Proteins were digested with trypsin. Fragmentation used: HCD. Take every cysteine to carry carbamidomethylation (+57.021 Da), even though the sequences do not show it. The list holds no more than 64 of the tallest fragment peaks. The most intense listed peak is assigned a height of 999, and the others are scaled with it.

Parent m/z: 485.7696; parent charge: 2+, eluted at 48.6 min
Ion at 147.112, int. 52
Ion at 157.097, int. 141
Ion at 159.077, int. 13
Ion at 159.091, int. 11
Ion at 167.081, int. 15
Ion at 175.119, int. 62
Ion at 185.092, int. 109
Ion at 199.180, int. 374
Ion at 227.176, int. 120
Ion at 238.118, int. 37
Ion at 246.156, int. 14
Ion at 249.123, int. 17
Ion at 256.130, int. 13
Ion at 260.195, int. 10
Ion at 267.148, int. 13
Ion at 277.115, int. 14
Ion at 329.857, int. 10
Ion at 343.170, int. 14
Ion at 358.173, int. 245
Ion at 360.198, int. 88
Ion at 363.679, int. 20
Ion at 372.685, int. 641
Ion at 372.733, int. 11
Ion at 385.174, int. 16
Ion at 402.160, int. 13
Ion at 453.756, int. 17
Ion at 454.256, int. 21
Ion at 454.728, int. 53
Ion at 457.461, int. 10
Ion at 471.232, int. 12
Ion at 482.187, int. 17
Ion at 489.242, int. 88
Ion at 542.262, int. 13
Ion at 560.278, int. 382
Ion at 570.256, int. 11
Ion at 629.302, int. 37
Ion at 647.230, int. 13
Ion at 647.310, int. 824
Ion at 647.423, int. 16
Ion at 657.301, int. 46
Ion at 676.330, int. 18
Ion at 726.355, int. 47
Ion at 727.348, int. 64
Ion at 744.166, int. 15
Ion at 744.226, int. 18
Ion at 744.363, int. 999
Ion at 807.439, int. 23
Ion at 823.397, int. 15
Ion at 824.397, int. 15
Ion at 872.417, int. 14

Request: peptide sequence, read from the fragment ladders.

Precursor m/z = 485.7696, charge = 2+, neutral mass = 969.525 Da.

We read the y series from the C-terminus, starting from water plus a proton (19.018):
y1 175.119: +156.101 = R
y2 246.156: +71.037 = A
y3 360.198: +114.042 = N
y4 489.242: +129.044 = E
y5 560.278: +71.036 = A
y6 647.310: +87.032 = S
y7 744.363: +97.053 = P
Final y -> MH+: 226.17 = tentatively L/I + L/I

Partial sequence: (226.17 Da)PSAENAR.

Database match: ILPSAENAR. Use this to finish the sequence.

IL accounts for the 226.17 gap (calc. 226.168).
Total: 969.524 Da calculated, 969.525 Da from the precursor.

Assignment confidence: confident
Peak annotations: 175.12: y1, 246.16: y2, 360.20: y3, 489.24: y4, 560.28: y5, 647.31: y6, 744.36: y7, 372.69: y7^2, 227.18: b2, 343.17: y3-17, 471.23: y4-18, 542.26: y5-18, 629.30: y6-18, 726.36: y7-18, 363.68: y7-18^2, 199.18: a2, 157.10: int. PS-28, 159.08: int. SA, 167.08: int. PS-18, 185.09: int. PS, 238.12: int. PSA-18, 256.13: int. PSA, 385.17: int. PSAE, 402.16: int. SAEN, 570.26: int. PSAENA